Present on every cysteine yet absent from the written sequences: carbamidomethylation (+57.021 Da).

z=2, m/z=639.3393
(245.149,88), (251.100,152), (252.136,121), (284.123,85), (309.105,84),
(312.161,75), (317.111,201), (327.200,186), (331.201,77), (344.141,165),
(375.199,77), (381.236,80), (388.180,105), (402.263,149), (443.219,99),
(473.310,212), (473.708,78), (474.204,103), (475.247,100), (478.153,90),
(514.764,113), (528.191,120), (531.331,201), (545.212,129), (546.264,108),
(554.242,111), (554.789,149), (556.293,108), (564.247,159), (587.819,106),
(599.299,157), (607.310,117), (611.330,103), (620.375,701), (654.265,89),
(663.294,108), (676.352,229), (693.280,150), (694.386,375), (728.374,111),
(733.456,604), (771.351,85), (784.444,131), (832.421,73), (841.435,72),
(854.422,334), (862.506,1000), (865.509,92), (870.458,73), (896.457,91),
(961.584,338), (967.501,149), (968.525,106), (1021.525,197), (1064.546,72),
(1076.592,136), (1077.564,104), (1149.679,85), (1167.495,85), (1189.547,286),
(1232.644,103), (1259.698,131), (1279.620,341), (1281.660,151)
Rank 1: NSDVEIFAVGVK
Match confidence: 0.99
Competing matches: n/a
Modified residues: none
Formula: C57H92N14O19
Bond coverage: 6 of 11
From protein: Collagen alpha-1(XII) chain (Col12a1, Q60847)
Protein positions: 566-577
Organism: Mus musculus
Order taken from the database: N1-S2, A8-K12
Fragment matches: y5 at 473.31 | y6 at 620.38 | y7 at 733.46 | y8 at 862.51 | y9 at 961.58 | y10 at 1076.59 | b3 at 317.11 | b5 at 545.21 | b5-NH3 at 528.19 | int(AVGV) at 327.20

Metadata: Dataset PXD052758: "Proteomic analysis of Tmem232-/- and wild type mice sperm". Species of origin: Mus musculus. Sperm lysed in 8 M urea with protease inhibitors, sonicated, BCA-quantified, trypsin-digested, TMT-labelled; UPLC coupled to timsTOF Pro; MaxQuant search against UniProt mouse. Recorded for this sample: material: sperm from caudal epididymis; time: 8 weeks old; multiplexed genotypes: Tmem232 knockout and wild type. The proteins had been digested by trypsin. The instrument was timsTOF Pro. The software merged each recognised isotope cluster into one peak at charge 1.